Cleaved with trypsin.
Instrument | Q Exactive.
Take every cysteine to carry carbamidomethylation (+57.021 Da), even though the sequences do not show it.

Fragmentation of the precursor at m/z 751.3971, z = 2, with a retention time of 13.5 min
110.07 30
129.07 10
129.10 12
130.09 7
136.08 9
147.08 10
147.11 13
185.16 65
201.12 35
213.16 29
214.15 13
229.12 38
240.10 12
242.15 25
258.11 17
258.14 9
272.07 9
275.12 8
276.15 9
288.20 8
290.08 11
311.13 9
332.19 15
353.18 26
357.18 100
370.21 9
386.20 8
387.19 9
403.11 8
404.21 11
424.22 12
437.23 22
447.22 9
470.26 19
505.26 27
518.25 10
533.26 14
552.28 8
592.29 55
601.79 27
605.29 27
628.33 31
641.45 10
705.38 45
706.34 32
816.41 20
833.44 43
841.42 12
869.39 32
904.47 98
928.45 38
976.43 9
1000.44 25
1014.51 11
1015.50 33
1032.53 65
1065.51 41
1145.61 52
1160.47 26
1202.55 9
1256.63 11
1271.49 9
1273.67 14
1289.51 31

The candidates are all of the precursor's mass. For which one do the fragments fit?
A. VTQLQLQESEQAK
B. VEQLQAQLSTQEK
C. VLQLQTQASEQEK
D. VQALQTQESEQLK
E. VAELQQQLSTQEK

(B)
The b and y ion matches total 2 for A, 14 for B, 5 for C, 1 for D and 7 for E.

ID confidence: high
What each peak is:
ion	m/z
y1-H2O	129.10
y1-NH3	130.09
y1	147.11
a2	201.12
int QL-CO	214.15
b2	229.12
int EQ-H2O	240.10
int QL	242.15
int EQ	258.11
y2-H2O	258.14
y2	276.15
b3	357.18
int QLQ	370.21
y3-H2O	386.20
y3-NH3	387.19
y3	404.21
b4	470.26
y4	505.26
y5	592.29
y11-H2O++	628.33
y6	705.38
y7-NH3	816.41
y7	833.44
y8	904.47
y9-H2O	1014.51
y9-NH3	1015.50
y9	1032.53
y10	1145.61
y11-NH3	1256.63
y11	1273.67
Probable co-eluting peptide: VIECMYTSADGQK (2+), giving b2 213.16, y3 332.19, y4 447.22, y5 518.25, y6 605.29, y7 706.34, y8 869.39, y9 1000.44, y10 1160.47, y11 1289.51